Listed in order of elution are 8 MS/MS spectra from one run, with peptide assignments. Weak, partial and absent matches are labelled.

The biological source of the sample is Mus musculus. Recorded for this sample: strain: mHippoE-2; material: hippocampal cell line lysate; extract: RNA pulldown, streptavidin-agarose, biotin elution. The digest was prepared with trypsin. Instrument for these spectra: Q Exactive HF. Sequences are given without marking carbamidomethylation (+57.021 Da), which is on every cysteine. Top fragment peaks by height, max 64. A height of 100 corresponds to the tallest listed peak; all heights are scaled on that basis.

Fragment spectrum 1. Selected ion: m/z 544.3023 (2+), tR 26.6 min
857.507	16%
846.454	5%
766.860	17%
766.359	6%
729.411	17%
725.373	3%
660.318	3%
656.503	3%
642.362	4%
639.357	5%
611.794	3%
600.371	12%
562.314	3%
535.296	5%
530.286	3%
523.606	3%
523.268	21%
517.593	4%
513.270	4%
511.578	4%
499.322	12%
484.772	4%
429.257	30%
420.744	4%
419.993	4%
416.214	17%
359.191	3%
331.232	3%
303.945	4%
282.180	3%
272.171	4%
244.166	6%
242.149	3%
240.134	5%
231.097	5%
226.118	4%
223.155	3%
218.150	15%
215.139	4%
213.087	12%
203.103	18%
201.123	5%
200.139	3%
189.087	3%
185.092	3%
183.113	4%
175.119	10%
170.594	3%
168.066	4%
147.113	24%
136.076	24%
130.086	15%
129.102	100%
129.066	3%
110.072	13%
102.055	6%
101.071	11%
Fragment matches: y(1) 147.113 | y(2) 218.150 | y(3) 331.232 | y(5) 499.322 | y(6) 600.371 | y(7) 729.411 | y(8) 857.507 | y(8)^2+ 429.257 | b(2) 231.097 | b(3) 359.191 | y(1)-H2O 129.102 | y(1)-NH3 130.086 | y(2)-H2O 200.139 | y(2)-NH3 201.123 | y(8)-NH3^2+ 420.744 | y(9)-H2O^2+ 484.772 | b(2)-H2O 213.087 | a(2) 203.103 | prec-H2O^2+ 535.296 | internal-PAL 282.180 | imm E 102.055
Proposed peptide: TEKETPALAK
Probability: 0.99
Also possible: none
PTMs: none | Intensity explained: 58% | Protein's organism: Mus musculus | Neutral mass: 1086.590 Da | Order not fixed by the main ion series: T1-E2, P6-A7

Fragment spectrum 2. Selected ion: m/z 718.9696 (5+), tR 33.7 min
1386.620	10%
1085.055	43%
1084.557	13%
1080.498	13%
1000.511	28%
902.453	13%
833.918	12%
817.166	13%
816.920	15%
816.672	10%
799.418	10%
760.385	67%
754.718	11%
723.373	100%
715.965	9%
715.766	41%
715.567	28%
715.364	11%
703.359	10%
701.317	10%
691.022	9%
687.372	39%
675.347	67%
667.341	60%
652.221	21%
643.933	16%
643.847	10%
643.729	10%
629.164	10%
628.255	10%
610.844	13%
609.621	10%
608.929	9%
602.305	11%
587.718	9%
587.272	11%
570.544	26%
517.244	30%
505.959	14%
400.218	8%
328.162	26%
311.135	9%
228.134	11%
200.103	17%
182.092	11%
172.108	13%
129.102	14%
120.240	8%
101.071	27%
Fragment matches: y(14)^2+ 833.918 | y(15)^2+ 902.453 | y(17)^2+ 1000.511 | y(17)^3+ 667.341 | y(18)^3+ 691.022 | y(19)^2+ 1084.557 | y(19)^3+ 723.373 | b(2) 200.103 | b(3) 328.162 | b(2)-H2O 182.092 | b(3)-NH3 311.135 | b(11)-NH3 1080.498 | b(14)-H2O^2+ 703.359 | a(1) 101.071 | a(2) 172.108 | prec-H2O^5+ 715.364 | prec-NH3^5+ 715.567 | internal-VQ 228.134 | internal-PSSK 400.218 | prec-NH3^5+ 13C 715.766 | prec-NH3^5+ 13C2 715.965
Proposed peptide: QAQPSSKPASDVVQPAPVHTQGQVNDENRRPPR
Probability: 0.60
Also possible: other (prob. 0.40)
Neutral mass: 3589.812 Da

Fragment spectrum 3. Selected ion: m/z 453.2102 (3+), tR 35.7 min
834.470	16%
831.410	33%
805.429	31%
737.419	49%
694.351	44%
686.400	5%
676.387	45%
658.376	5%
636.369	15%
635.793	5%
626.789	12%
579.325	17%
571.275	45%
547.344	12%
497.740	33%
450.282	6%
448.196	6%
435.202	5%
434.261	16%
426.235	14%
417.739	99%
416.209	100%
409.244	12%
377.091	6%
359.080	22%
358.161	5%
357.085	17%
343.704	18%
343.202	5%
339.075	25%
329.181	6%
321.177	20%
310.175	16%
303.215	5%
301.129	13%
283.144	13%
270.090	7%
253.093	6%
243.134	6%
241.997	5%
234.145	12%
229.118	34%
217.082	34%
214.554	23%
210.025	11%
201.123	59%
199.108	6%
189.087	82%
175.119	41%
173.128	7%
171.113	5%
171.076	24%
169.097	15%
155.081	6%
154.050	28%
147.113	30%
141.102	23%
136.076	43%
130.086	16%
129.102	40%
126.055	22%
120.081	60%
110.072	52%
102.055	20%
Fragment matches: y(1) 175.119 | y(2) 303.215 | y(3) 450.282 | y(4) 579.325 | y(5) 694.351 | y(6) 831.410 | y(6)^2+ 416.209 | y(7)^2+ 497.740 | y(8)^2+ 571.275 | y(9)^2+ 635.793 | b(2) 217.082 | y(9)-H2O^2+ 626.789 | a(2) 189.087 | internal-HD 253.093 | internal-YH 301.129 | internal-FYH 448.196 | imm E 102.055 | imm H 110.072 | imm F 120.081 | imm Y 136.076
Proposed peptide: SEFYHDEFKR
Probability: 0.99
Also possible: none
PTMs: none | Intensity explained: 43% | Protein's organism: Mus musculus | Neutral mass: 1356.609 Da | Order not fixed by the main ion series: none
Another precursor seems to contribute: APTNIVYK (2+, m/z 453.26): y(1) 147.113 | b(2) 169.097 | y(2) 310.175 | y(3) 409.244 | y(5) 636.369 | y(6) 737.419 | y(7) 834.470

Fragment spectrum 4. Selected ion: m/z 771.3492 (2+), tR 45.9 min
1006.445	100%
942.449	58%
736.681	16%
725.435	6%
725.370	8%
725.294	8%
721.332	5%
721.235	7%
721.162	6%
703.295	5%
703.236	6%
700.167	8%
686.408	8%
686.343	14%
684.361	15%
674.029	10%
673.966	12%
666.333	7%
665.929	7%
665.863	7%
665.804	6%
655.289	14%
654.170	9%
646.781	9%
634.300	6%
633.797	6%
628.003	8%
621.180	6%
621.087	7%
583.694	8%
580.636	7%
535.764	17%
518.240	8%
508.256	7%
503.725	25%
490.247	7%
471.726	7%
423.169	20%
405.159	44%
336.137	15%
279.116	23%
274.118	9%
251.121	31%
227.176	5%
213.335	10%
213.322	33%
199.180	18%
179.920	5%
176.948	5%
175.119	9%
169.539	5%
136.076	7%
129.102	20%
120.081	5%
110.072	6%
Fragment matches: y(5) 634.300 | y(8) 1006.445 | y(8)^2+ 503.725 | b(2) 279.116 | b(3) 336.137 | b(4) 423.169 | y(1)-H2O 129.102 | y(8)-CH4SO 942.449 | y(8)-CH4SO^2+ 471.726 | b(4)-H2O 405.159 | b(5)-H2O 518.240 | a(2) 251.121 | imm F 120.081
Proposed peptide: MFGSIPM(ox)QACQQK
Probability: 0.90
Also possible: none
PTMs: oxidation on M7 | Intensity explained: 49% | Protein's organism: Mus musculus | Neutral mass: 1540.684 Da | Order not fixed by the main ion series: M1-F2, P6-Q8, A9-K13

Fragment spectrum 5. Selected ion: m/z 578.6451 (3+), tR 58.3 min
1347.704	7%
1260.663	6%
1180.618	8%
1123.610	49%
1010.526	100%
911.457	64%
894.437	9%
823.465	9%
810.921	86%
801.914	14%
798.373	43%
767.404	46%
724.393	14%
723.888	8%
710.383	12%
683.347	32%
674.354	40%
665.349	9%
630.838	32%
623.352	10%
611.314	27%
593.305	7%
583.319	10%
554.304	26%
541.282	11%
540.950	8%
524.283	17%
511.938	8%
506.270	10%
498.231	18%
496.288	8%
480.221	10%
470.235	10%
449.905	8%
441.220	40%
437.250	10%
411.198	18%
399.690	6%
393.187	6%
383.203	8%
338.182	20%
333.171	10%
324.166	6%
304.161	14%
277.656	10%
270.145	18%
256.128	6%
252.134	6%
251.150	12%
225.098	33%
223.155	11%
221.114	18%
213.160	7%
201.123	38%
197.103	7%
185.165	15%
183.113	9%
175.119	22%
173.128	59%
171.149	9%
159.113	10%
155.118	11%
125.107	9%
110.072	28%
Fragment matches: y(1) 175.119 | y(2) 304.161 | y(3) 441.220 | y(3)^2+ 221.114 | y(4) 554.304 | y(4)^2+ 277.656 | y(5) 683.347 | y(6) 798.373 | y(6)^2+ 399.690 | y(7) 911.457 | y(8) 1010.526 | y(9) 1123.610 | y(10) 1260.663 | y(10)^2+ 630.838 | y(11) 1347.704 | y(11)^2+ 674.354 | y(12)^2+ 723.888 | y(13)^2+ 767.404 | y(13)^3+ 511.938 | y(14)^2+ 810.921 | y(14)^3+ 540.950 | b(2) 201.123 | b(6) 611.314 | b(7) 724.393 | b(8) 823.465 | b(11) 1180.618 | y(5)-H2O^2+ 333.171 | y(7)-NH3 894.437 | y(14)-H2O^2+ 801.914 | b(2)-H2O 183.113 | b(3)-H2O 270.145 | b(6)-H2O 593.305 | a(2) 173.128 | a(6) 583.319 | internal-IV-CO 185.165 | internal-SH-CO 197.103 | internal-IV 213.160 | internal-HI-CO 223.155 | internal-SH 225.098 | internal-HI 251.150 | internal-VSH 324.166 | internal-SHI 338.182 | internal-SVSH 411.198 | internal-VSHI 437.250 | imm H 110.072 | y(14)^3+ 13C 541.282
Proposed peptide: LSSVSHIVLDEIHER
Probability: 0.99
Also possible: none
PTMs: none | Intensity explained: 86% | Protein's organism: Mus musculus | Neutral mass: 1732.913 Da | Order not fixed by the main ion series: none

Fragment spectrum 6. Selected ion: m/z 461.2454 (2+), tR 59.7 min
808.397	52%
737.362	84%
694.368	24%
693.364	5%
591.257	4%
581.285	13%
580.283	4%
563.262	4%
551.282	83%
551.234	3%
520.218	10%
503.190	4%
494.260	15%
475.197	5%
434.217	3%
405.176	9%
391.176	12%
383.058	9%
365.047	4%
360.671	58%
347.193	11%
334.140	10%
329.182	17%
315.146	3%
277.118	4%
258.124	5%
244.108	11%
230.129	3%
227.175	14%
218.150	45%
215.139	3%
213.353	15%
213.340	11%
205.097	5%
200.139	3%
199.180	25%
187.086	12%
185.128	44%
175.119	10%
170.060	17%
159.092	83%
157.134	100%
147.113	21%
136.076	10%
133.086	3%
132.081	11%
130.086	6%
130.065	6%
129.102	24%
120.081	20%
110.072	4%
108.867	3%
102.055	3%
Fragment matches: y(1) 147.113 | y(2) 218.150 | y(3) 347.193 | y(4) 494.260 | y(5) 551.282 | y(6) 737.362 | y(7) 808.397 | b(2) 185.128 | y(1)-H2O 129.102 | y(1)-NH3 130.086 | y(2)-H2O 200.139 | y(3)-H2O 329.182 | y(6)-NH3^2+ 360.671 | a(2) 157.134 | internal-GF 205.097 | internal-AW-CO 230.129 | internal-WG 244.108 | internal-AW 258.124 | internal-FE 277.118 | internal-AWG 315.146 | internal-GFE 334.140 | internal-WGF 391.176 | internal-GFEA 405.176 | internal-WGFE 520.218 | imm E 102.055 | imm F 120.081 | imm W 159.092
Proposed peptide: LAWGFEAK
Probability: 0.99
Also possible: none
PTMs: none | Intensity explained: 77% | Protein's organism: Mus musculus | Neutral mass: 920.476 Da | Order not fixed by the main ion series: none

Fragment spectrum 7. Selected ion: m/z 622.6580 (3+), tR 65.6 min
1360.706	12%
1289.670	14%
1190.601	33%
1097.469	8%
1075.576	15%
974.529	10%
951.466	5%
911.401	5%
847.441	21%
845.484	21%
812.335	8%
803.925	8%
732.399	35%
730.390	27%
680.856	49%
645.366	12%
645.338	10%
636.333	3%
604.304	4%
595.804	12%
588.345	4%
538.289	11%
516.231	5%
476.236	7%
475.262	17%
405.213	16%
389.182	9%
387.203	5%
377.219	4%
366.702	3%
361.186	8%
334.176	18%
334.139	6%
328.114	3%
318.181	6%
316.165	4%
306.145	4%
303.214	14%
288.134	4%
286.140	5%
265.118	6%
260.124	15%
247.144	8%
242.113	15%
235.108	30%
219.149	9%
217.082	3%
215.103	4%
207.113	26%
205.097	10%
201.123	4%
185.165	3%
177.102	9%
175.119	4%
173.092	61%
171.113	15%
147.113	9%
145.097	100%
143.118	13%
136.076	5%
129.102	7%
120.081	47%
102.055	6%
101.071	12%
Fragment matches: y(1) 147.113 | y(2) 303.214 | y(4) 475.262 | y(5) 588.345 | y(6) 645.366 | y(7) 732.399 | y(7)^2+ 366.702 | y(8) 845.484 | y(9) 974.529 | y(10) 1075.576 | y(10)^2+ 538.289 | y(11) 1190.601 | y(11)^2+ 595.804 | y(12) 1289.670 | y(12)^2+ 645.338 | y(13) 1360.706 | y(13)^2+ 680.856 | y(14)^2+ 730.390 | y(15)^2+ 803.925 | y(16)^2+ 847.441 | b(2) 173.092 | b(3) 260.124 | y(1)-H2O 129.102 | y(12)-H2O^2+ 636.333 | b(3)-H2O 242.113 | b(4)-H2O 389.182 | a(2) 145.097 | internal-VA-CO 143.118 | internal-VA 171.113 | internal-LS 201.123 | internal-SF-CO 207.113 | internal-VD 215.103 | internal-DT 217.082 | internal-FV-CO 219.149 | internal-SF 235.108 | internal-FV 247.144 | internal-AVD 286.140 | internal-ASF-H2O 288.134 | internal-ASF 306.145 | internal-SFV-H2O 316.165 | internal-FVA 318.181 | internal-SFV 334.176 | internal-ASFV 405.213 | imm E 102.055 | imm F 120.081
Proposed peptide: TASFVAVDTELSGLGDRK
Probability: 0.99
Also possible: none
PTMs: none | Intensity explained: 87% | Protein's organism: Mus musculus | Neutral mass: 1864.952 Da | Order not fixed by the main ion series: T1-A2, G15-D16

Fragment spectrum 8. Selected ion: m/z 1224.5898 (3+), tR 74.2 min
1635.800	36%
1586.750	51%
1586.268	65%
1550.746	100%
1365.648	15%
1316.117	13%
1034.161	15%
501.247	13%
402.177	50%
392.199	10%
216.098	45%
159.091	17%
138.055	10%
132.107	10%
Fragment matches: y(22)^2+ 1316.117 | y(23)^2+ 1365.648 | y(27)^2+ 1550.746 | y(28)^2+ 1586.268 | y(29)^2+ 1635.800 | b(2) 216.098 | b(3) 402.177 | b(4) 501.247 | imm W 159.091
Proposed peptide: SQWVAPSSVVLDDEGQNEDDVEKDEERELLLK
Probability: 0.60
Also possible: other (prob. 0.40)
Neutral mass: 3670.748 Da